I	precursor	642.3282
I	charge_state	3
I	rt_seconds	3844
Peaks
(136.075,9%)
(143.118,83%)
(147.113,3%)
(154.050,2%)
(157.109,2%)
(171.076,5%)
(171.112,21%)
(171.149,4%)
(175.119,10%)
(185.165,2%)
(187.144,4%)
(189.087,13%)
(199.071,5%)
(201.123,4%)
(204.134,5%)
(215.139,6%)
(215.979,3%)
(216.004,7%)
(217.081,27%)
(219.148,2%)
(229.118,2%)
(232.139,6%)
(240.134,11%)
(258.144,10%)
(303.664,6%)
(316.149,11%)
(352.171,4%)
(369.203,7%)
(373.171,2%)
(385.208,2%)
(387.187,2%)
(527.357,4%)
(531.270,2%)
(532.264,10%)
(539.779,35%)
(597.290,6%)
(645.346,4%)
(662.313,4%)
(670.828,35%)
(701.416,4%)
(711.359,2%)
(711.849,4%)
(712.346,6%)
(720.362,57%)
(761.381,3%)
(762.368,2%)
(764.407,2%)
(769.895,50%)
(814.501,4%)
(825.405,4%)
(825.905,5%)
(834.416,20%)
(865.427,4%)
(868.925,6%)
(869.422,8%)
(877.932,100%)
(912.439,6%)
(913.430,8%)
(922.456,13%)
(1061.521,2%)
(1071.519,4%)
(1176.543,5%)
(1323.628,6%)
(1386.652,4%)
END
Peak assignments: y_1 +R = 175.119; y_2 +G = 232.139; y_4 +YH = 532.264; y_5 +L = 645.346; y_7 +GY = 865.427; y_8 +G = 922.456; y_9^2+ +R = 539.779; y_10^2+ +D = 597.290; y_11^2+ +F = 670.828; y_12^2+ +V = 720.362; y_13^2+ +V = 769.895; y_14^2+ +E = 834.416; y_15^2+ +S = 877.932; b_2 +GI = 171.112; b_3 +S = 258.144; b_4 +E = 387.187; y_1-H2O = 157.109; y_3-NH3 = 352.171; y_9-NH3 = 1061.521; y_9-NH3^2+ = 531.270; y_10-NH3 = 1176.543; y_11-NH3 = 1323.628; y_11-NH3^2+ = 662.313; y_12-H2O^2+ = 711.359; y_12-NH3^2+ = 711.849; y_13-NH3^2+ = 761.381; y_14-H2O^2+ = 825.405; y_14-NH3^2+ = 825.905; y_15-H2O^2+ = 868.925; y_15-NH3^2+ = 869.422; b_3-H2O = 240.134; a_2 = 143.118; internal SE-CO = 189.087; internal SE-H2O = 199.071; internal IS = 201.123; internal SE = 217.081; internal EV = 229.118; internal SEV = 316.149; imm. Y = 136.075; y_12-NH3^2+ iso1 = 712.346
Candidate peptides: {"GISEVVFDRGGYLYHGR": 0.99}
Modified residues: none
Chemical formula: C87H129N25O25
Calculated mass: 1923.9591 Da
Precursor error: +1.9 ppm
Cleavages seen: 13 of 16
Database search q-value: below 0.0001
Source protein: Large ribosomal subunit protein uL18 (rplR, Q8DS29)
Taxon: Streptococcus mutans
Neutral mass: 1923.963 Da
Order not fixed by the main ion series: G1-I2, G11-Y12, Y14-H15

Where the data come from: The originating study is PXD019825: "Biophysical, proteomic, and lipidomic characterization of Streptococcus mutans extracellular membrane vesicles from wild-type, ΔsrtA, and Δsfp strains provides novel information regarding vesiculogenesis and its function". Species sampled: Streptococcus mutans serotype C. Experimental condition: material: cytoplasmic membrane; medium: Terleckyj defined medium; genotype: wild type. The peptides result from digestion with trypsin. Spectrometer: Q Exactive HF.